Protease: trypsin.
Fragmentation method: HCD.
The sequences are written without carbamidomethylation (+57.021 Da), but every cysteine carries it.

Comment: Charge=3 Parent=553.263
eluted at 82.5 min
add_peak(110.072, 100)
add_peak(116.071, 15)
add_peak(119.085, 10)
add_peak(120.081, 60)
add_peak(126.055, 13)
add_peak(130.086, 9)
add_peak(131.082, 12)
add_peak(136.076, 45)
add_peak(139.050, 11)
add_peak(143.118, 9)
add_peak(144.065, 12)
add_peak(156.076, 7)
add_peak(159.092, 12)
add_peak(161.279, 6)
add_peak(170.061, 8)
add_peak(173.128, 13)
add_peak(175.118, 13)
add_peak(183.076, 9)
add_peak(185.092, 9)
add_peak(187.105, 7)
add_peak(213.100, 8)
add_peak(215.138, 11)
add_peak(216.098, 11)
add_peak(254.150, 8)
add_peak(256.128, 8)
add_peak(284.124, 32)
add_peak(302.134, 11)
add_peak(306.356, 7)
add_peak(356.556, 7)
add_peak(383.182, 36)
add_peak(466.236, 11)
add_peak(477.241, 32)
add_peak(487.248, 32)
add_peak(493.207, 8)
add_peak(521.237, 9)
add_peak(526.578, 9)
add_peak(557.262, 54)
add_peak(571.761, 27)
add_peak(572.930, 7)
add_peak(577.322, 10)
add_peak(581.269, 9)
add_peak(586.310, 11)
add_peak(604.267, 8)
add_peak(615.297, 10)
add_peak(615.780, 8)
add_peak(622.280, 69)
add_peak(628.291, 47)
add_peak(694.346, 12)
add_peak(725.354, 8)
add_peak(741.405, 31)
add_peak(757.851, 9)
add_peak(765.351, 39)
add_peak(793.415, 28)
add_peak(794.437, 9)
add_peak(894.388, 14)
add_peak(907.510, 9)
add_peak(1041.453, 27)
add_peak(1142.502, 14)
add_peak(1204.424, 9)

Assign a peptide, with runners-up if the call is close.
* [Acetyl]-TGTITTFEHAHNMR (prob. 99%)

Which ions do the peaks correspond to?
- imm. H, 110.072
- a1, 116.071
- imm. F, 120.081
- b1, 144.065
- y1, 175.118
- b2-H2O, 183.076
- int(TI), 215.138
- b3-H2O, 284.124
- b3, 302.134
- y6(2+), 383.182
- y8(2+), 521.237
- y4, 557.262
- y9(2+), 571.761
- y10(2+), 622.280
- y5, 628.291
- y13(2+), 757.851
- y6, 765.351
- y7, 894.388
- y8, 1041.453
- y9, 1142.502